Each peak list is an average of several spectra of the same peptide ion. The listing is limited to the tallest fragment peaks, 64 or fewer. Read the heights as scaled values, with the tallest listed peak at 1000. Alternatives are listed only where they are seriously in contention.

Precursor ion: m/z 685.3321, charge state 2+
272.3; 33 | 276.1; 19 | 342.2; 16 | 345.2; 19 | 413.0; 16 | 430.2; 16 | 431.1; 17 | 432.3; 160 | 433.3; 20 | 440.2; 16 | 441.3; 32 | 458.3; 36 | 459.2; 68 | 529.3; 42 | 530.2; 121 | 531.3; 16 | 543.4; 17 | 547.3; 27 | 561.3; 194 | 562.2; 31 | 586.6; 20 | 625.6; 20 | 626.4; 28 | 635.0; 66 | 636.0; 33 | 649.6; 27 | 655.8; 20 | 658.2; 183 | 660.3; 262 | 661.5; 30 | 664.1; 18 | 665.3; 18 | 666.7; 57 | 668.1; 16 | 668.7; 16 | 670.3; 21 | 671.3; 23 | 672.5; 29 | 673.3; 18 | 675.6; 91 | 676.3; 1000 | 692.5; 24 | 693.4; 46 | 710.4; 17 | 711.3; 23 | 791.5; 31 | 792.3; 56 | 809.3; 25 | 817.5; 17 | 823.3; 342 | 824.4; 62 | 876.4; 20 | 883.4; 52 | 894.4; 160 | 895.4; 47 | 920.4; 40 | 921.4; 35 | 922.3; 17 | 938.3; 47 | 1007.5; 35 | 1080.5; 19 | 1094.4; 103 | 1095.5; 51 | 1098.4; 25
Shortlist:
  QFSLAYVEC[Carbamidomethyl]PR | 99%
Modified residues: carbamidomethylation on C9
Monoisotopic mass: 1368.6496 Da
Protein: Staphylococcal nuclease domain-containing protein 1 (snd1, Q9Y7U7)
Residues: 33-43
Protein's organism: Schizosaccharomyces pombe
Fragment ions: 676.3 is precursor-H2O 2+, 823.3 is y6, 660.3 is y5, 561.3 is y4, 894.4 is y7, 432.3 is y3, 530.2 is b5-NH3, 1094.4 is y9, 459.2 is b4-NH3, 824.4 is y6 M+1, 792.3 is b7-NH3, 1095.5 is y9 M+1, 895.4 is y7 M+1, 938.3 is b8, 693.4 is b6-NH3, 529.3 is b5-H2O, 920.4 is b8-H2O, 458.3 is b4-H2O, 1007.5 is y8, 272.3 is y2, 791.5 is b7-H2O, 562.2 is y4 M+1, 547.3 is b5, 809.3 is b7, 1098.4 is b9, 876.4 is y7-H2O, 433.3 is y3 M+1, 531.3 is b5-NH3 M+1

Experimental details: The sample is from Schizosaccharomyces pombe. Acquired with CID fragmentation. Fragment tolerance: 0.5 m/z.